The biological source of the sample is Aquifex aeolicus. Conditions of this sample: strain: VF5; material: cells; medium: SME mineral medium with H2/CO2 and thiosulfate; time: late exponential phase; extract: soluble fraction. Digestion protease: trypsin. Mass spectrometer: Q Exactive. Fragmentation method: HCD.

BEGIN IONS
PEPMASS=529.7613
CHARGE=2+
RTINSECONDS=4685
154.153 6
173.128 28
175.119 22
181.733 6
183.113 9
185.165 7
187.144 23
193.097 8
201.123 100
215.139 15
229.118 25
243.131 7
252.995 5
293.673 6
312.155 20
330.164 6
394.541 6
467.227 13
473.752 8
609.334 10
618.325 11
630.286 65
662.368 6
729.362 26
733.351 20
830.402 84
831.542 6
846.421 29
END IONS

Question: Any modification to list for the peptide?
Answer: Modifications to report: none.

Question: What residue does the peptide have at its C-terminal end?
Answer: The residue is arginine (R).

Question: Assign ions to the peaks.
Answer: y_1 at 175.12, y_3 at 467.23, y_4 at 630.29, y_5 at 729.36, y_6 at 830.40, b_2 at 229.12, b_3 at 330.16, b_3-H2O at 312.16, a_2 at 201.12, IT-CO internal at 187.14, IT internal at 215.14

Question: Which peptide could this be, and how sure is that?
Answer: DITVYYER, probability 99%

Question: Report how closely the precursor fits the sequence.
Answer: The deviation from the calculated m/z of 529.7613 is 0.0 ppm.

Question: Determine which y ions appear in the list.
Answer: y1, y3, y4, y5 and y6.